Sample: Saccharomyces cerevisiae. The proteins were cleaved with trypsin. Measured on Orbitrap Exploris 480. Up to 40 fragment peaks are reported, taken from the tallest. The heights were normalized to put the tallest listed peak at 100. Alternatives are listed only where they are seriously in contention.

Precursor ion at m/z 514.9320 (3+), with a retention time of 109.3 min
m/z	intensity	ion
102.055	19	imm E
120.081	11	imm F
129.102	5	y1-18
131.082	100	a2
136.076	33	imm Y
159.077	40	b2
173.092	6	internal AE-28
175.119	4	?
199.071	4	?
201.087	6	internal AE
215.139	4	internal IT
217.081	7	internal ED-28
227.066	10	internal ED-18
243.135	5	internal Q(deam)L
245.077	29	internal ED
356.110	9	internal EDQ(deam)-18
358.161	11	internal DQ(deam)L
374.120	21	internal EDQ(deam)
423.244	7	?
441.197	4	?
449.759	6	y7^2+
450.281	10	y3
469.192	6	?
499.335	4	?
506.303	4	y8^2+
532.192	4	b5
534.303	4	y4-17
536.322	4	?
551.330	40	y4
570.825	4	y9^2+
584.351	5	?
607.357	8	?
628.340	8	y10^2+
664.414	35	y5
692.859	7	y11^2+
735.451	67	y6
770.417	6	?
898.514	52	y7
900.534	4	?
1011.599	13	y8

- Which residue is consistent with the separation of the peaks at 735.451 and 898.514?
  The gap amounts to 163.063; the matching residue is tyrosine (Y) at residue mass 163.063.

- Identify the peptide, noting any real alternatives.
  SAEDQ(deam)LYAITFRK
Estimated probability: 99%

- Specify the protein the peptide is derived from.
  Cytochrome b-c1 complex subunit 2, mitochondrial (QCR2, P07257), residues 141 to 153.

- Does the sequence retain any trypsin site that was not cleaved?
  The number of missed sites is 1: after R12.

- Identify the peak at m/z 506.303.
  The peak at m/z 506.303 comes from y8^2+, that is, the last 8 residues (LYAITFRK), charge 2+.